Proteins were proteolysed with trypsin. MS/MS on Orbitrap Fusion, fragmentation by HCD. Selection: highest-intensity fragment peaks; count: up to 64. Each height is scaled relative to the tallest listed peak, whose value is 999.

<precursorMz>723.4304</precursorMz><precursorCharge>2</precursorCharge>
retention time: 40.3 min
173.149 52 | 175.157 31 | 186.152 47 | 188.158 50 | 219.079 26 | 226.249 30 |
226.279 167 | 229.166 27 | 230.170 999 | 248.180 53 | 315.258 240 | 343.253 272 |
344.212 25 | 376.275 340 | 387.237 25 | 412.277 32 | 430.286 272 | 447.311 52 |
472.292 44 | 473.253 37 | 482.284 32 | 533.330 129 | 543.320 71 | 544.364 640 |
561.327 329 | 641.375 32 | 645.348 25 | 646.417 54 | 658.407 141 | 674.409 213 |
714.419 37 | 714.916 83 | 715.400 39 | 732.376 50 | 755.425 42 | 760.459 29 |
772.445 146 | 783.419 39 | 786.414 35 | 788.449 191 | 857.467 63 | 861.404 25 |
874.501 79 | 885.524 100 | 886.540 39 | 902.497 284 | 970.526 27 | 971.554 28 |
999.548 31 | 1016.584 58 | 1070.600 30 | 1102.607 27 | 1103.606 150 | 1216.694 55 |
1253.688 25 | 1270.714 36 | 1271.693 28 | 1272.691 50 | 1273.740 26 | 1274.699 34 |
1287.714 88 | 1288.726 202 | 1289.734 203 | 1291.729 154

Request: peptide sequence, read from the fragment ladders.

Neutral precursor mass: 1444.846 Da, from m/z 723.4304 at charge 2+.

y ladder as read from the C-terminus, with water plus a proton (19.018) as the base:
y1 376.275: +357.257 = K(+229.16)
y2 447.311: +71.036 = A
y3 544.364: +97.053 = P
y4 658.407: +114.043 = N
y5 772.445: +114.038 = N
y6 885.524: +113.079 = L/I
y7 1016.584: +131.060 = M
y8 1103.606: +87.022 = S
MH+ minus the last y ion: 342.25 = L/I with the terminal +229.16

Stepping through the b ions from the N-terminus, beginning from a proton (1.007):
b1 343.253: +342.246 = L/I with the terminal +229.16
b2 430.286: +87.033 = S
b3 561.327: +131.041 = M
b4 674.409: +113.082 = L/I
b5 788.449: +114.040 = N
b6 902.497: +114.048 = N
b7 999.548: +97.051 = P
What remains between the final b ion and the whole peptide (MH+, less water)? 428.29 = a gap (could be A + K(+229.16), in either order)

This spectrum was matched to [TMT6plex]-ISMINNPAK[TMT6plex], which has a computed mass of 1444.848 Da. Caveat: nothing in these steps tells L from I.

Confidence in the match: 99%
Fragment matches: y1 = 376.275; y2 = 447.311; y3 = 544.364; y4 = 658.407; y5 = 772.445; y6 = 885.524; y7 = 1016.584; y8 = 1103.606; b1 = 343.253; b2 = 430.286; b3 = 561.327; b4 = 674.409; b5 = 788.449; b6 = 902.497; b7 = 999.548; y4-NH3 = 641.375; y5-NH3 = 755.425; b2-H2O = 412.277; b3-H2O = 543.320; a1 = 315.258; a3 = 533.330; a4 = 646.417; a5 = 760.459; a6 = 874.501; a7 = 971.554; precursor-H2O++ = 714.419; precursor-NH3++ = 714.916; int SM = 219.079; cleaved tag = 230.170